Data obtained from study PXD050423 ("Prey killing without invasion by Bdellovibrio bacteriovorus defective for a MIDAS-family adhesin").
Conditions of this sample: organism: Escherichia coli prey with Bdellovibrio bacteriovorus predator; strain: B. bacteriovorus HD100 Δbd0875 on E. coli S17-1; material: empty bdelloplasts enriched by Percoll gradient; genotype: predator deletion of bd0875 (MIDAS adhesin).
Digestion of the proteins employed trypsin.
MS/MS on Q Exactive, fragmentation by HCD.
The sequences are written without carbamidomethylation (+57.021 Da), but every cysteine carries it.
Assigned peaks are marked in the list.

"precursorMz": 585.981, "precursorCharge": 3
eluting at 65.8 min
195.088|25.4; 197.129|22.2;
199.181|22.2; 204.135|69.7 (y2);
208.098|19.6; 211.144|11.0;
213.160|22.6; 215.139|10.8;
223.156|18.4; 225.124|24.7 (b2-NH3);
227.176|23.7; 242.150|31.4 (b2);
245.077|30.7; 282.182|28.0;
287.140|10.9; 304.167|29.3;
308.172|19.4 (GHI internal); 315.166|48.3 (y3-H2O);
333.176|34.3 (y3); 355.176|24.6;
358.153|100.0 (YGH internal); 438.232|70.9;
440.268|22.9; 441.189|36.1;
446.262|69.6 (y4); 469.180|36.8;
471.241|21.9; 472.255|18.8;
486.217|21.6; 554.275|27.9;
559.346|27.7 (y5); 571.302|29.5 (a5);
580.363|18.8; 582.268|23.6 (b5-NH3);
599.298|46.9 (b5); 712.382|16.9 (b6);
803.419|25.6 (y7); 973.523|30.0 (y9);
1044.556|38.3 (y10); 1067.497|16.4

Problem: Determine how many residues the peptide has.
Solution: Length: 16 residues.

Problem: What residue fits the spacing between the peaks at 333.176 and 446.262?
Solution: The interval measures 113.086 and matches leucine or isoleucine (L/I), residue mass 113.084.

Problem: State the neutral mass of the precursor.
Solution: 1754.921 Da, the result of (m/z minus 1.00728) times 3.

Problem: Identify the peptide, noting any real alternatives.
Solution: LQYGHIAGIDEILEGK [confident]